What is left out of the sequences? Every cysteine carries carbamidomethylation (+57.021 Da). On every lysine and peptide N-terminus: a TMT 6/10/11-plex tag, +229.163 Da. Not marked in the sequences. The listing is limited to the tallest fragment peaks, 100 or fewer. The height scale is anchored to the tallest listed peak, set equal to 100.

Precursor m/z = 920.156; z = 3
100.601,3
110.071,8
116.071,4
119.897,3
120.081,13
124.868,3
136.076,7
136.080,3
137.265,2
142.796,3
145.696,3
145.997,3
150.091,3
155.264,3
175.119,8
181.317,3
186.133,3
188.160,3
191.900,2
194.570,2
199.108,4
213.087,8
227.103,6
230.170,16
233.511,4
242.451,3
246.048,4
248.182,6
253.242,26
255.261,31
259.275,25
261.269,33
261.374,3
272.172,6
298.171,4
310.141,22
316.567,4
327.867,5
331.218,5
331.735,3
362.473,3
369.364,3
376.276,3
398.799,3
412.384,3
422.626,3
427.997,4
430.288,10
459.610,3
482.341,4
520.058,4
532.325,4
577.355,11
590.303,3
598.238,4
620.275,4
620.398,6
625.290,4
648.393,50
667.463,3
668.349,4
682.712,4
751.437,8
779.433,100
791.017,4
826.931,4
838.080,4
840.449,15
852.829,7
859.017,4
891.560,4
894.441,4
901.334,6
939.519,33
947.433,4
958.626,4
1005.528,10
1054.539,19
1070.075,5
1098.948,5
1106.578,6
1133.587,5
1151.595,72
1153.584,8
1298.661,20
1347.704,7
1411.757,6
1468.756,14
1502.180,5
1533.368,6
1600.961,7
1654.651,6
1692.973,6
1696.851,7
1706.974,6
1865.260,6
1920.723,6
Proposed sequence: TVFAMPETAIGLFPDVGGGHFLPR, firm
PTMs: only the fixed ones
Elemental formula: C126[13C]4H197N30[15N]O33S
Calculated monoisotopic mass: 2757.4515 Da
Bonds covered: 16 of 23
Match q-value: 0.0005
Species: Mytilus galloprovincialis
Peak identities: {"imm(H)": 110.071, "imm(F)": 120.081, "y1": 175.119, "internal PE-CO": 199.108, "internal PD": 213.087, "internal PE": 227.103, "cleaved tag": 230.170, "y2": 272.172, "b1": 331.218, "b2": 430.288, "y4": 532.325, "b3": 577.355, "a4": 620.398, "b4": 648.393, "a5": 751.437, "b5": 779.433, "y8": 840.449, "y9": 939.519, "b7": 1005.528, "y10": 1054.539, "b8": 1106.578, "y11-H2O": 1133.587, "y11": 1151.595, "y12": 1298.661, "y13": 1411.757}

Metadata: Origin (species): Mytilus galloprovincialis. Sample details: run type: fraction series; material: gills; mixed conditions: control, solvent control (acetone) and TDCPP 10 µg/L at 7 and 28 days; extract: high pH reversed-phase peptide fraction; fraction: fraction 8. The digest was prepared with trypsin. Measured on LTQ Orbitrap Elite.